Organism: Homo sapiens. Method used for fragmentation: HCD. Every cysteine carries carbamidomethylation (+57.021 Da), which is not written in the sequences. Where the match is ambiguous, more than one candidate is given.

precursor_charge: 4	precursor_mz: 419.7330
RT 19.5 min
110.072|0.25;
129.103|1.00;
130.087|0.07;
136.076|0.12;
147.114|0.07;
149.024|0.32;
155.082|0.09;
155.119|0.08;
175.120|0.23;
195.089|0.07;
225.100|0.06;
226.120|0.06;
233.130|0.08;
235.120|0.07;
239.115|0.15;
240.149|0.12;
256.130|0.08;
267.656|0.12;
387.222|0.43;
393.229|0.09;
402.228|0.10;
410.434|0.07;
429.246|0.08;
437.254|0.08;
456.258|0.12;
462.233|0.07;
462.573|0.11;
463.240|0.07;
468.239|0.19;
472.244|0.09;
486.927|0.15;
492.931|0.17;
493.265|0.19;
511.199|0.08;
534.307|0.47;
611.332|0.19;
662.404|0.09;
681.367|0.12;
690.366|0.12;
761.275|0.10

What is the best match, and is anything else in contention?
KAPGTPHSHTKPYVR, probability 0.99

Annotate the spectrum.
175.120 is y1; 437.254 is y3; 534.307 is y4; 267.656 is y4++; 662.404 is y5; 611.332 is y10++; 690.366 is y12++; 492.931 is y13+++; 681.367 is y12-H2O++; 226.120 is internal APG; 256.130 is internal PGT; 110.072 is immonium H; 136.076 is immonium Y; 493.265 is y13+++ isotope

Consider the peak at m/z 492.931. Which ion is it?
The peak at m/z 492.931 is the ion y13+++, which here means the last 13 residues (PGTPHSHTKPYVR), charge 3+.